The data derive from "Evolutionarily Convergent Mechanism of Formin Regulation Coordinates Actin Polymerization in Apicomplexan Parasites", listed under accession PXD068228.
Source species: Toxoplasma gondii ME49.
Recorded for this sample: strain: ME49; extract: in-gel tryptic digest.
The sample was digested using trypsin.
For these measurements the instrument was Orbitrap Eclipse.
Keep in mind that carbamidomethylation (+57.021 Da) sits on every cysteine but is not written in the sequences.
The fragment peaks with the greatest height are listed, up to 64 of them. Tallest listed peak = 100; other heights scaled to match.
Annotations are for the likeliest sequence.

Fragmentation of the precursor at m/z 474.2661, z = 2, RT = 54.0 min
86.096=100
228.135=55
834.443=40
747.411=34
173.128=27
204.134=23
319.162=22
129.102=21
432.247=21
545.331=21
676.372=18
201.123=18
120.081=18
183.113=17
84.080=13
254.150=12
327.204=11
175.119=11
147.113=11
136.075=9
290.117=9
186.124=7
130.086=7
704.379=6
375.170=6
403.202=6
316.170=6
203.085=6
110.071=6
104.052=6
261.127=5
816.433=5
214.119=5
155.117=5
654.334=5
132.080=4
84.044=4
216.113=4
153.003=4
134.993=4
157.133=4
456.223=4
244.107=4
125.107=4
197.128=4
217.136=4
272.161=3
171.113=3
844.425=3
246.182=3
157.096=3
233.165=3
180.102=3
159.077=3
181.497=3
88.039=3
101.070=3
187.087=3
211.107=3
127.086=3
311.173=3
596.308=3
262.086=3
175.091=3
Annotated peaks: 147.113: y1 | 204.134: y2 | 319.162: y3 | 432.247: y4 | 545.331: y5 | 676.372: y6 | 747.411: y7 | 834.443: y8 | 201.123: b2 | 272.161: b3 | 403.202: b4 | 129.102: y1-H2O | 130.086: y1-NH3 | 186.124: y2-H2O | 816.433: y8-H2O | 183.113: b2-H2O | 254.150: b3-H2O | 173.128: a2 | 159.077: internal SA | 175.091: internal AM-CO | 203.085: internal AM | 290.117: internal SAM | 316.170: internal AMI | 84.080: Imm-K-NH3 | 86.096: Imm-L/I | 88.039: Imm-D | 104.052: Imm-M
Assignment: LSAMILDGK
Probability: 99%
Molecular formula: C41H74N10O13S; Calculated mass: 946.5158 Da; Precursor mass error: +2.0 ppm; Intensity explained: 67%; Cleavages seen: 8 of 8; Organism: Toxoplasma gondii; Order taken from the database: none